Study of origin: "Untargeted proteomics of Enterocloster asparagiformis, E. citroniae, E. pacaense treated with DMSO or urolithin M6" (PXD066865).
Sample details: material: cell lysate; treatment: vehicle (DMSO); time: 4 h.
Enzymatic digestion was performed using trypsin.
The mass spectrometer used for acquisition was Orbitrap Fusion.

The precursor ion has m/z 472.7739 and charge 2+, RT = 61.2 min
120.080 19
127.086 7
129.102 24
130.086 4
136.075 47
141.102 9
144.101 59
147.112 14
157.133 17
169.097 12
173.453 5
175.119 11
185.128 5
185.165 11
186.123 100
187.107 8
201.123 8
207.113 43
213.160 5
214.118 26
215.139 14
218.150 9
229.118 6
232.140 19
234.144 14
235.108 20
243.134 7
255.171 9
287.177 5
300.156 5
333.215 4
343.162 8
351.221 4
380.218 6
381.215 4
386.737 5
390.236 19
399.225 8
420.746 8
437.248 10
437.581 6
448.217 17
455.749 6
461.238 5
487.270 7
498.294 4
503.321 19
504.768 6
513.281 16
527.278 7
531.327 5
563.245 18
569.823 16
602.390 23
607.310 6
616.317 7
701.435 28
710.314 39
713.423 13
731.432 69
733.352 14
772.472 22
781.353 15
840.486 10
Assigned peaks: [(147.11, "y1"), (234.14, "y2"), (333.22, "y3"), (390.24, "y4"), (503.32, "y5"), (602.39, "y6"), (731.43, "y7"), (214.12, "b2"), (343.16, "b3"), (129.10, "y1-H2O"), (130.09, "y1-NH3"), (187.11, "y4-NH3++"), (713.42, "y7-H2O"), (186.12, "a2"), (399.23, "EVIG internal")]
Rank 1: NVEVIGVSK [99%]
PTMs: none; Molecular formula: C41H73N11O14; Error: -0.6 ppm; Matched intensity: 35%; Bond coverage: 7 of 8; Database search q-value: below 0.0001; Precursor neutral mass: 943.533 Da
Probably mixed in: YAFDTDGR/2 at m/z 472.71, with y1 175.12, y2 232.14, b2 235.11, y4 448.22, y5 563.25, y6 710.31, y7 781.35